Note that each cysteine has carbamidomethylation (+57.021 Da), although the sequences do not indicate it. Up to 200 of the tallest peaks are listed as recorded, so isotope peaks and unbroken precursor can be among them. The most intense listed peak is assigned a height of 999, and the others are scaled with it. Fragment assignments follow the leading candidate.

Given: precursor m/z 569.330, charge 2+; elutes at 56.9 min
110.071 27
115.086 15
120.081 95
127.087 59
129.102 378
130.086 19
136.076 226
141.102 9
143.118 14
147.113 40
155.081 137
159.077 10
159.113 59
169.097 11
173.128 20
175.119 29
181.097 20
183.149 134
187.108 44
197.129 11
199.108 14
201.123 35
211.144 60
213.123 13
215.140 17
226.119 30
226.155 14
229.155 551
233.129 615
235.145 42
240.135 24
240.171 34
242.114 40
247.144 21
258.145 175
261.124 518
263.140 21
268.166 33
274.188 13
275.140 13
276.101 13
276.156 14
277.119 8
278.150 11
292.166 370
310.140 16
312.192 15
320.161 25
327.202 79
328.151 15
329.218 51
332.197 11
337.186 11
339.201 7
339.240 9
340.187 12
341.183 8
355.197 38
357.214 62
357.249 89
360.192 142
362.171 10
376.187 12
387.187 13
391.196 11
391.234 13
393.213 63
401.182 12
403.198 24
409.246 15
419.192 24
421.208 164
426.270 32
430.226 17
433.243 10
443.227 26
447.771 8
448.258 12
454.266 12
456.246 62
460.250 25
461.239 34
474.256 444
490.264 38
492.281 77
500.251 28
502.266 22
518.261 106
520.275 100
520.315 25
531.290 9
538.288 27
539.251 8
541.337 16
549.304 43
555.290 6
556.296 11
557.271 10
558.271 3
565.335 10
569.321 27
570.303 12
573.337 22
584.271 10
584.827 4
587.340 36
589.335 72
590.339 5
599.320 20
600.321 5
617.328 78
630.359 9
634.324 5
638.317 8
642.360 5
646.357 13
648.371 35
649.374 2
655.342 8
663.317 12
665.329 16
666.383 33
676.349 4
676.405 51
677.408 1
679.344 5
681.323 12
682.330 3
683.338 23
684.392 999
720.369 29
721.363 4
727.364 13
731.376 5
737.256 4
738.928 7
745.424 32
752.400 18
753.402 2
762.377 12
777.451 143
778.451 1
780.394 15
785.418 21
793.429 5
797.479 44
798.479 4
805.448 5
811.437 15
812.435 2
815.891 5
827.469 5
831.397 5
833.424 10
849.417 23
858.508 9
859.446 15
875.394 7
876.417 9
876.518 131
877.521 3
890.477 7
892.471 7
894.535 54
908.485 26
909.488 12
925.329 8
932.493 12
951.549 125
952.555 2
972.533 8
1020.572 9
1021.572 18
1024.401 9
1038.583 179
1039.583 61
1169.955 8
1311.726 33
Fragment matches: 147.113 = y1, 276.156 = y2, 474.256 = y4, 587.340 = y5, 684.392 = y6, 797.479 = y7, 894.535 = y8, 447.771 = y8++, 951.549 = y9, 1038.583 = y10, 187.108 = b2, 341.183 = b4, 454.266 = b5, 129.102 = y1-H2O, 130.086 = y1-NH3, 258.145 = y2-H2O, 456.246 = y4-H2O, 666.383 = y6-H2O, 876.518 = y8-H2O, 1020.572 = y10-H2O, 169.097 = b2-H2O, 226.119 = b3-H2O, 159.113 = a2, 426.270 = a5, 242.114 = internal-SGP, 268.166 = internal-GPI, 310.140 = internal-PTE-H2O, 312.192 = internal-LPT, 328.151 = internal-PTE, 355.197 = internal-SGPI, 409.246 = internal-PLPT, 538.288 = internal-PLPTE, 798.479 = y7 isotope, 877.521 = y8-H2O isotope, 952.555 = y9 isotope, 1039.583 = y10 isotope
Sequence: VSGPIPLPTEK (0.99)
Modifications: none
Chemical formula: C52H88N12O16
Explained intensity: 36%
Bond coverage: 9 of 10
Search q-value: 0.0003
Residues the ladder does not order: P8-T9

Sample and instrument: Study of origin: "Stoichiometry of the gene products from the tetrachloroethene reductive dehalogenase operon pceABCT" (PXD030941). Digested with trypsin. Instrument of acquisition: Orbitrap Exploris 480.